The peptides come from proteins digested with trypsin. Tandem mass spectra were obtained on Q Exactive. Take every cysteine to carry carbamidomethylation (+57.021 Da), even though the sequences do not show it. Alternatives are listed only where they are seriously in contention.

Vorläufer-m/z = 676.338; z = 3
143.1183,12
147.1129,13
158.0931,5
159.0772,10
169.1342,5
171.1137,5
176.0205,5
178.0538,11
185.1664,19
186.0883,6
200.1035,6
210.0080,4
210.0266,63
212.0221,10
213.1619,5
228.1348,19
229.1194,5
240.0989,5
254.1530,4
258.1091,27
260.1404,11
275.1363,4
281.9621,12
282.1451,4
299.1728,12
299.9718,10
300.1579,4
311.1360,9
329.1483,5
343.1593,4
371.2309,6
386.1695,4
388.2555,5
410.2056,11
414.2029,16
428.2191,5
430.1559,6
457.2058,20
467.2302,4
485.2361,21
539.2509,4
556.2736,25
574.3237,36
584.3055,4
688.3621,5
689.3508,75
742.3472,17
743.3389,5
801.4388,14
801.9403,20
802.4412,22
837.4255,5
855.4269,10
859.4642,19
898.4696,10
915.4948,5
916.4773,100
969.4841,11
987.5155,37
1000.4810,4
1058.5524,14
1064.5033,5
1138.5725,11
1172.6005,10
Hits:
  GAEQAVADINAAGGIN[Deamidated]GEQIK	high
Molecular formula: C84H139N25O33 | Calculated mass: 2025.9967 Da | Intensity explained: 67% | Cleavages seen: 15 of 20 | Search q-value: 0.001 | Residues whose order the peaks leave open: G1-E3, A7-D8, G17-E18, Q19-I20
Assigned peaks: internal-AV-28 = 143.1183 | y1 = 147.1129 | internal-NA-28 = 158.0931 | internal-AV = 171.1137 | internal-NA = 186.0883 | internal-QA = 200.1035 | internal-IN = 228.1348 | internal-DI = 229.1194 | b3-18 = 240.0989 | b3 = 258.1091 | internal-QAV = 299.1728 | internal-ADI = 300.1579 | internal-AEQ-18 = 311.1360 | internal-AEQ = 329.1483 | y3-17 = 371.2309 | b4 = 386.1695 | y3 = 388.2555 | internal-ADIN = 414.2029 | internal-EQAV = 428.2191 | internal-N[Deamidated]GEQ = 430.1559 | b5 = 457.2058 | b6-17 = 539.2509 | b6 = 556.2736 | y5 = 574.3237 | y6 = 689.3508 | b8 = 742.3472 | y7 = 802.4412 | b9-18 = 837.4255 | b9 = 855.4269 | y8 = 859.4642 | y9-18 = 898.4696 | y9 = 916.4773 | b10 = 969.4841 | y10 = 987.5155 | y11 = 1058.5524 | y12 = 1172.6005